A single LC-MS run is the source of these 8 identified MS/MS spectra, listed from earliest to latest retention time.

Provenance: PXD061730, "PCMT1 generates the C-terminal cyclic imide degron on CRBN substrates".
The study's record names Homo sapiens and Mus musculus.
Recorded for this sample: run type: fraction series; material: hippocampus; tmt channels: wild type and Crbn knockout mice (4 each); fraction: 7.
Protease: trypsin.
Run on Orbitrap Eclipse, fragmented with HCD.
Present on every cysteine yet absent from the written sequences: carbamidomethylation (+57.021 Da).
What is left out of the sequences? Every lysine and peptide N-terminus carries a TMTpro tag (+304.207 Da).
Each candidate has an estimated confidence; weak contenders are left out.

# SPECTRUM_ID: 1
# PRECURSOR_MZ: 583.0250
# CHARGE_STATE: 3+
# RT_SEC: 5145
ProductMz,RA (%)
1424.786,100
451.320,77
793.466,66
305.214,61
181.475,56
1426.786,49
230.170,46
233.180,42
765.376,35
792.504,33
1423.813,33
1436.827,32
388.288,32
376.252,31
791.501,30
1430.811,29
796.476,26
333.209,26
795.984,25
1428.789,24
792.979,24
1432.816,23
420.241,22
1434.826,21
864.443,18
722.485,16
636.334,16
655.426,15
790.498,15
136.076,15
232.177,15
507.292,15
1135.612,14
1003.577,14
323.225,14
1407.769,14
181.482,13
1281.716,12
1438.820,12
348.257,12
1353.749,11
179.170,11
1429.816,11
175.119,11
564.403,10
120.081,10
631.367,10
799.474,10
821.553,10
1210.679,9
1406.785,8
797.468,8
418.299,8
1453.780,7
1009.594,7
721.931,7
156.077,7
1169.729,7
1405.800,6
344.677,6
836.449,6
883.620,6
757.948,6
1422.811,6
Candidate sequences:
1. AMEEKVK - fairly high
Cleavages seen: 5 of 6 | Species: Homo sapiens | Order taken from the database: K5-V6
Explained peaks:
| m/z | ion |
|---|---|
| 305.214 | whole tag |
| 348.257 | a1+ |
| 376.252 | b1+ |
| 451.320 | y1+ |
| 507.292 | b2+ |
| 636.334 | b3+ |
| 765.376 | b4+ |

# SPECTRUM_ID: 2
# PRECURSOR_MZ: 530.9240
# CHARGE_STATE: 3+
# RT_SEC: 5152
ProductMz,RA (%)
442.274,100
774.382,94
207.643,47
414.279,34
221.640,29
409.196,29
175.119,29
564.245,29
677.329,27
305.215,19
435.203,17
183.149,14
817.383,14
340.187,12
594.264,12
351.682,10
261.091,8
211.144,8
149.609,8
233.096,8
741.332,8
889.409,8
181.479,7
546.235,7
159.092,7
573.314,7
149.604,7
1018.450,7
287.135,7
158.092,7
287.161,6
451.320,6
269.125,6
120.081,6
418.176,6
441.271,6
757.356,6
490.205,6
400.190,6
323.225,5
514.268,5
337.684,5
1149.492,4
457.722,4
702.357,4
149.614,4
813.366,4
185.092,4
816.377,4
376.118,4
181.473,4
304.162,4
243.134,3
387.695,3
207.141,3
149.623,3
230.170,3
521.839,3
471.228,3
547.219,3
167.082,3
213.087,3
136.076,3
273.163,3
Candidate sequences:
1. HMEDPLEMER - high
Cleavages seen: 9 of 9 | Order taken from the database: none
Explained peaks:
| m/z | ion |
|---|---|
| 158.092 | y1-NH3+ |
| 175.119 | y1+ |
| 183.149 | internal PL-CO |
| 185.092 | internal DP-CO |
| 211.144 | internal PL |
| 213.087 | internal DP |
| 221.640 | b1++ |
| 233.096 | internal ME-CO |
| 243.134 | internal LE |
| 261.091 | internal ME |
| 287.135 | y2-NH3+ |
| 287.161 | b2++ |
| 304.162 | y2+ |
| 305.215 | whole tag |
| 340.187 | internal PLE |
| 351.682 | b3++ |
| 376.118 | internal MED |
| 387.695 | y6++ |
| 400.190 | b4-H2O++ |
| 409.196 | b4++ |
| 414.279 | a1+ |
| 418.176 | y3-NH3+ |
| 435.203 | y3+ |
| 442.274 | b1+ |
| 457.722 | b5++ |
| 471.228 | internal PLEM |
| 514.268 | b6++ |
| 546.235 | y4-H2O+ |
| 547.219 | y4-NH3+ |
| 564.245 | y4+ |
| 573.314 | b2+ |
| 677.329 | y5+ |
| 702.357 | b3+ |
| 757.356 | y6-NH3+ |
| 774.382 | y6+ |
| 817.383 | b4+ |
| 889.409 | y7+ |
| 1018.450 | y8+ |
| 1149.492 | y9+ |

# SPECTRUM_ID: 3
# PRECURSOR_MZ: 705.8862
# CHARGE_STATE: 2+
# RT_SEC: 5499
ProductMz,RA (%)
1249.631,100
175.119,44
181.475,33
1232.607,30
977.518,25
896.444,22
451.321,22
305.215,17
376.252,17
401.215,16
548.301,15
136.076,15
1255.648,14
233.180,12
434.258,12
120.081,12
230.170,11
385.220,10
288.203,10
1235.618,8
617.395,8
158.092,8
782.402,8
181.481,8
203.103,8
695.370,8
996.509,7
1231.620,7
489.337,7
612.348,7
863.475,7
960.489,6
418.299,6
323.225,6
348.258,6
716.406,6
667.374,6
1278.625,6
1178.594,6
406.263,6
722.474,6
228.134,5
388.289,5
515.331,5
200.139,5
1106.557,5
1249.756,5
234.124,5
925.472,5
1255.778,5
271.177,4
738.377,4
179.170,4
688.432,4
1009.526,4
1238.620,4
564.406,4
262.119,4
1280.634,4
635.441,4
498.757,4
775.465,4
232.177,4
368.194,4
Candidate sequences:
1. ENFSNINLR - high
Cleavages seen: 8 of 8 | Species: Mus musculus | Order taken from the database: none
Explained peaks:
| m/z | ion |
|---|---|
| 120.081 | Imm-F |
| 158.092 | y1-NH3+ |
| 175.119 | y1+ |
| 271.177 | y2-NH3+ |
| 288.203 | y2+ |
| 305.215 | whole tag |
| 385.220 | y3-NH3+ |
| 406.263 | a1+ |
| 434.258 | b1+ |
| 515.331 | y4+ |
| 548.301 | b2+ |
| 612.348 | y5-NH3+ |
| 667.374 | a3+ |
| 695.370 | b3+ |
| 716.406 | y6+ |
| 782.402 | b4+ |
| 863.475 | y7+ |
| 896.444 | b5+ |
| 960.489 | y8-NH3+ |
| 977.518 | y8+ |
| 1009.526 | b6+ |

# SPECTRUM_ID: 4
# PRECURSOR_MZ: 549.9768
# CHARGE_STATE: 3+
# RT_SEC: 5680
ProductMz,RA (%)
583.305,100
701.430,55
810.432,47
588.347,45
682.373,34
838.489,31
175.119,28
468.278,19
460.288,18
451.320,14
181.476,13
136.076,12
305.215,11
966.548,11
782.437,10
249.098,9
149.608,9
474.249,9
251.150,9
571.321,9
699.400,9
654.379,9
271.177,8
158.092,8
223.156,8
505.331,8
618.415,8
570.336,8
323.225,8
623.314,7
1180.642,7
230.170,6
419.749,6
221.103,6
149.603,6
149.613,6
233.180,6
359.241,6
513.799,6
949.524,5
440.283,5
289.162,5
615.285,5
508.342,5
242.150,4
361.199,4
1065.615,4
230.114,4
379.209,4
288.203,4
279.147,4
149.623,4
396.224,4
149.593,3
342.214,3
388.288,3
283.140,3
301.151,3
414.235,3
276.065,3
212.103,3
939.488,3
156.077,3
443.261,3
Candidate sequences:
1. YDVQHLQTALR - high
Cleavages seen: 10 of 10 | Order taken from the database: none
Explained peaks:
| m/z | ion |
|---|---|
| 136.076 | Imm-Y |
| 158.092 | y1-NH3+ |
| 175.119 | y1+ |
| 212.103 | internal QT-H2O |
| 223.156 | internal HL-CO |
| 230.114 | internal QT |
| 242.150 | internal LQ |
| 251.150 | internal HL |
| 271.177 | y2-NH3+ |
| 283.140 | internal QTA-H2O |
| 288.203 | y2+ |
| 301.151 | internal QTA |
| 305.215 | whole tag |
| 342.214 | y3-NH3+ |
| 359.241 | y3+ |
| 379.209 | internal QHL |
| 414.235 | internal LQTA |
| 419.749 | y7++ |
| 440.283 | a1+ |
| 443.261 | y4-NH3+ |
| 460.288 | y4+ |
| 468.278 | b1+ |
| 474.249 | b5++ |
| 570.336 | y5-H2O+ |
| 571.321 | y5-NH3+ |
| 583.305 | b2+ |
| 588.347 | y5+ |
| 654.379 | a3+ |
| 682.373 | b3+ |
| 701.430 | y6+ |
| 782.437 | a4+ |
| 810.432 | b4+ |
| 838.489 | y7+ |
| 949.524 | y8-NH3+ |
| 966.548 | y8+ |
| 1065.615 | y9+ |
| 1180.642 | y10+ |

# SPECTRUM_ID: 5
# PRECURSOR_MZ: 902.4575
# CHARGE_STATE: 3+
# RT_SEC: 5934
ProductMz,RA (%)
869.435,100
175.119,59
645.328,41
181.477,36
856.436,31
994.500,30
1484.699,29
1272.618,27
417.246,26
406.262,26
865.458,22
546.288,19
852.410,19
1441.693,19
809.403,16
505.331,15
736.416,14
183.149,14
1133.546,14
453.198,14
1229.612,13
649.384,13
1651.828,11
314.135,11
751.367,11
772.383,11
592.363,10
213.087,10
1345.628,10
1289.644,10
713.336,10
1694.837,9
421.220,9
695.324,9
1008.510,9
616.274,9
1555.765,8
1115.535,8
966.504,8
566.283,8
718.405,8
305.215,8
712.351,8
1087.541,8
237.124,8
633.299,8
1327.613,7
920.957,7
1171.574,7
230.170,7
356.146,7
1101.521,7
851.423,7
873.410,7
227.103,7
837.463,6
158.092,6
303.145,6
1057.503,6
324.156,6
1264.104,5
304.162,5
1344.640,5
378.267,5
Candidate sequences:
1. TVSGSEEPLPDTYRPPEELER - high
Cleavages seen: 15 of 20 | Species: Mus musculus | Order taken from the database: P8-L9, P10-D11, T12-R14, P16-E17
Explained peaks:
| m/z | ion |
|---|---|
| 158.092 | y1-NH3+ |
| 175.119 | y1+ |
| 213.087 | internal PD |
| 227.103 | internal EP |
| 304.162 | y2+ |
| 305.215 | whole tag |
| 314.135 | internal PDT |
| 324.156 | internal PPE |
| 356.146 | internal EEP |
| 378.267 | a1+ |
| 406.262 | b1+ |
| 417.246 | y3+ |
| 421.220 | internal TYR |
| 453.198 | internal PPEE |
| 505.331 | b2+ |
| 546.288 | y4+ |
| 566.283 | internal PPEEL |
| 592.363 | b3+ |
| 633.299 | internal PDTYR |
| 645.328 | y10++ |
| 649.384 | b4+ |
| 695.324 | internal PPEELE |
| 718.405 | b5-H2O+ |
| 736.416 | b5+ |
| 751.367 | y12++ |
| 772.383 | y6+ |
| 837.463 | a6+ |
| 851.423 | y7-H2O+ |
| 852.410 | y7-NH3+ |
| 856.436 | y14++ |
| 865.458 | b6+ |
| 869.435 | y7+ |
| 920.957 | y15++ |
| 966.504 | a7+ |
| 994.500 | b7+ |
| 1008.510 | y8-NH3+ |
| 1057.503 | y18++ |
| 1171.574 | y9-NH3+ |
| 1272.618 | y10-NH3+ |
| 1289.644 | y10+ |
| 1484.699 | y12-NH3+ |
| 1694.837 | y14-NH3+ |

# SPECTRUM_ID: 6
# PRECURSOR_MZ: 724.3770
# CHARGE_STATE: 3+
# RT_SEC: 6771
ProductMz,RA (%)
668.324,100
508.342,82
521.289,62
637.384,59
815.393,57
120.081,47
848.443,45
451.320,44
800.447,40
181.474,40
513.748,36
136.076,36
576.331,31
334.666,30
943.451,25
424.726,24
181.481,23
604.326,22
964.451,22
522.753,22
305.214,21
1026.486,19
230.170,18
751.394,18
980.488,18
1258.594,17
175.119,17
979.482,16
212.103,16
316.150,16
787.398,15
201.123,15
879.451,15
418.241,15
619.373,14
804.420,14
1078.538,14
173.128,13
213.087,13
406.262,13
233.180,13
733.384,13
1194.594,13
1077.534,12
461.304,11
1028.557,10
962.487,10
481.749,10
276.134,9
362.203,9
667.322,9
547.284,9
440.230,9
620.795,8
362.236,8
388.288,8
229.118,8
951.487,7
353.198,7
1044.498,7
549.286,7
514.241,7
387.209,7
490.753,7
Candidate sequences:
1. TDM[+15.9949]FQTVDLYEGK - high
Cleavages seen: 12 of 12 | Species: Mus musculus | Order taken from the database: none
Explained peaks:
| m/z | ion |
|---|---|
| 120.081 | Imm-F |
| 136.076 | Imm-Y |
| 173.128 | internal TV-CO |
| 201.123 | internal TV |
| 229.118 | internal DL |
| 276.134 | internal FQ |
| 305.214 | whole tag |
| 316.150 | internal TVD |
| 406.262 | b1+ |
| 451.320 | y1+ |
| 508.342 | y2+ |
| 521.289 | b2+ |
| 604.326 | b3-CH4SO+ |
| 619.373 | y3-H2O+ |
| 637.384 | y3+ |
| 668.324 | b3+ |
| 751.394 | b4-CH4SO+ |
| 787.398 | a4+ |
| 800.447 | y4+ |
| 815.393 | b4+ |
| 879.451 | b5-CH4SO+ |
| 943.451 | b5+ |
| 1026.486 | b6-H2O+ |
| 1028.557 | y6+ |
| 1044.498 | b6+ |
| 1194.594 | b8-CH4SO+ |
| 1258.594 | b8+ |

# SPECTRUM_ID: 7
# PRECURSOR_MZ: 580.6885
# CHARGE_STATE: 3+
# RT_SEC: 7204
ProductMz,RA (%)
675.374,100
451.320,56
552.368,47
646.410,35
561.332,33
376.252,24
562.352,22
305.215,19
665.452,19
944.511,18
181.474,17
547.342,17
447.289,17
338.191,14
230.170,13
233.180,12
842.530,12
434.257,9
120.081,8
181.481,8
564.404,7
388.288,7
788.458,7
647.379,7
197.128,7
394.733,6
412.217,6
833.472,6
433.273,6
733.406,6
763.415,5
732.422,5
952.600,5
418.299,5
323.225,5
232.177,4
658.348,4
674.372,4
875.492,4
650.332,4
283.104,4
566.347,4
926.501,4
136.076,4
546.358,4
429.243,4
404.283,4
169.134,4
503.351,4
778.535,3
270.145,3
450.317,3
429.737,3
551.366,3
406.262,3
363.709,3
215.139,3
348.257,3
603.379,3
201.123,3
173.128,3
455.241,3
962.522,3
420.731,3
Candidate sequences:
1. AANNISSLLTK - high
Cleavages seen: 10 of 10 | Species: Mus musculus | Order taken from the database: none
Explained peaks:
| m/z | ion |
|---|---|
| 173.128 | internal IS-CO |
| 197.128 | internal LT-H2O |
| 201.123 | internal IS |
| 215.139 | internal LT |
| 305.215 | whole tag |
| 348.257 | a1+ |
| 376.252 | b1+ |
| 447.289 | b2+ |
| 451.320 | y1+ |
| 552.368 | y2+ |
| 561.332 | b3+ |
| 647.379 | a4+ |
| 658.348 | b4-NH3+ |
| 665.452 | y3+ |
| 675.374 | b4+ |
| 778.535 | y4+ |
| 788.458 | b5+ |
| 875.492 | b6+ |
| 944.511 | b7-H2O+ |
| 952.600 | y6+ |
| 962.522 | b7+ |

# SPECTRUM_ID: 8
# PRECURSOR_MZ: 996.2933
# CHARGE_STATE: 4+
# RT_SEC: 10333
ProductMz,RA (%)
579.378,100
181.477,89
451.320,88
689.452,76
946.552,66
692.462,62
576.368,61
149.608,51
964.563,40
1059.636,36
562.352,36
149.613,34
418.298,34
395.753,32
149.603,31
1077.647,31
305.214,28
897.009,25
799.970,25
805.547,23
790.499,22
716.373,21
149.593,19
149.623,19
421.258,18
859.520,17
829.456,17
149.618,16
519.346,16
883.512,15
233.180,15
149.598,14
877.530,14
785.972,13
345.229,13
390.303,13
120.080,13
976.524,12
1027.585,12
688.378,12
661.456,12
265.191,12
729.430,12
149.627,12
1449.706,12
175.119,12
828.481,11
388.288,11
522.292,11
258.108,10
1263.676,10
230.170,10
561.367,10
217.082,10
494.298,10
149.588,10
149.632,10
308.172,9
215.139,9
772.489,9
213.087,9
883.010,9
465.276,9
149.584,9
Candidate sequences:
1. LTGLTSSIPDM[+15.9949]ILGHLFSQEELSGNSELIQK - fairly high
Cleavages seen: 12 of 30 | Species: Mus musculus | Order taken from the database: P9-E27
Explained peaks:
| m/z | ion |
|---|---|
| 120.080 | Imm-F |
| 213.087 | internal PD |
| 215.139 | internal LT |
| 217.082 | internal SE |
| 258.108 | internal QE |
| 305.214 | whole tag |
| 308.172 | internal LGH |
| 390.303 | a1+ |
| 418.298 | b1+ |
| 421.258 | internal ILGH |
| 451.320 | y1+ |
| 519.346 | b2+ |
| 561.367 | y2-H2O+ |
| 562.352 | y2-NH3+ |
| 576.368 | b3+ |
| 579.378 | y2+ |
| 661.456 | a4+ |
| 689.452 | b4+ |
| 692.462 | y3+ |
| 772.489 | b5-H2O+ |
| 790.499 | b5+ |
| 805.547 | y4+ |
| 859.520 | b6-H2O+ |
| 877.530 | b6+ |
| 946.552 | b7-H2O+ |
| 964.563 | b7+ |
| 1059.636 | b8-H2O+ |
| 1077.647 | b8+ |